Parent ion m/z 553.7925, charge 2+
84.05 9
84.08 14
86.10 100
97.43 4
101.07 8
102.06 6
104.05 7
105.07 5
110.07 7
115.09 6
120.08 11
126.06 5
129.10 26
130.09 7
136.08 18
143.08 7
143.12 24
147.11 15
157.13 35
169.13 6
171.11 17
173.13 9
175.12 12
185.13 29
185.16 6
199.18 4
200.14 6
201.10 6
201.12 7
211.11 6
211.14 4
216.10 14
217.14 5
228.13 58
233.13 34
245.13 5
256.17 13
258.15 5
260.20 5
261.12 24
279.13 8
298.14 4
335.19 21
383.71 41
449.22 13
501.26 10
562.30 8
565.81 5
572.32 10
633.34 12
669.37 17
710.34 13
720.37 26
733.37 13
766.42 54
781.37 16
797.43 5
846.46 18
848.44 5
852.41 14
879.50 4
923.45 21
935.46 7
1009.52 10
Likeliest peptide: PYLGSEDVVK
Posterior probability: 0.90
Mass error: +4.4 ppm
Intensity explained: 32%
Stretches of unproven order: G4-V9
Annotated peaks:
ion	m/z
y1	147.11
y7	733.37
y8	846.46
y9	1009.52
b2	261.12
y1-18	129.10
y1-17	130.09
a2	233.13
int LGS	258.15
immonium E-18	84.05
immonium K-17	84.08
immonium L/I	86.10
immonium E	102.06
immonium Y	136.08

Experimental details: Organism: Mus musculus. The protein sample was treated with trypsin for digestion. Instrument: Q Exactive Plus, HCD.